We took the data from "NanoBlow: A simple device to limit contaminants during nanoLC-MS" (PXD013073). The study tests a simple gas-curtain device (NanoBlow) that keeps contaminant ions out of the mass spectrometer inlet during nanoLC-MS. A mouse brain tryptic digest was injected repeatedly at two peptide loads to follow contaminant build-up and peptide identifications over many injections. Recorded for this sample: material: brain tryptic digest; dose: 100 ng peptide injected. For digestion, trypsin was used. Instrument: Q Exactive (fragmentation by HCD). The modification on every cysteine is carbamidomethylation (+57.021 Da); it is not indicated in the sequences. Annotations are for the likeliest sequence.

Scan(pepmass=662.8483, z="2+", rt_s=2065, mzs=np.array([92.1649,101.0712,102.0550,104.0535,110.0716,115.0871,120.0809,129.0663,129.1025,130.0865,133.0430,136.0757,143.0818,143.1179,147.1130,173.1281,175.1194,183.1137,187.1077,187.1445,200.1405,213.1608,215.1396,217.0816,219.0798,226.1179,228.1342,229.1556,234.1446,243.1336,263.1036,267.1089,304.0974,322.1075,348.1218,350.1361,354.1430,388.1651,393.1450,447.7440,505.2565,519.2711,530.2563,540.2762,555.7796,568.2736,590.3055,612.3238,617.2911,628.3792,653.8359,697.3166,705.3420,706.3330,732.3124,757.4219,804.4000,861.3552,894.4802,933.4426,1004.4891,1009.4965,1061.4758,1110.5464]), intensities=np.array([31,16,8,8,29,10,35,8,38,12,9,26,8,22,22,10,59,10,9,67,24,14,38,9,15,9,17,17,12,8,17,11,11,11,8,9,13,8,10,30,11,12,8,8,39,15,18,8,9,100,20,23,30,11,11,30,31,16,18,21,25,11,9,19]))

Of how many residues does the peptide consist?
12 residues long.

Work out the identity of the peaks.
{"y1+ +R": 175.12, "y6+": 628.38, "y7+ +E": 757.42, "y8+ +H": 894.48, "y8++": 447.74, "y9++ +D": 505.26, "y10+ +T": 1110.55, "y10++": 555.78, "y11++ +L": 612.32, "b2+ +TL": 215.14, "b5+ +TDH": 568.27, "b6+ +E": 697.32, "a2+": 187.14, "a5+": 540.28, "precursor-H2O++": 653.84, "int(IV)": 213.16, "int(TD)": 217.08, "int(HE)": 267.11, "int(TDH)": 354.14, "E immonium": 102.06, "H immonium": 110.07}

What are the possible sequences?
TLTDHEPSGIVR (99%)

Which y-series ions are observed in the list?
y1, y6, y7, y8, y9, y10 and y11.

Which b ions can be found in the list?
b2, b5 and b6.

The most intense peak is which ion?
The peak at m/z 628.3792 comes from y6+, that is, the last 6 residues (PSGIVR), charge 1+.

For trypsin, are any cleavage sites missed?
None were missed.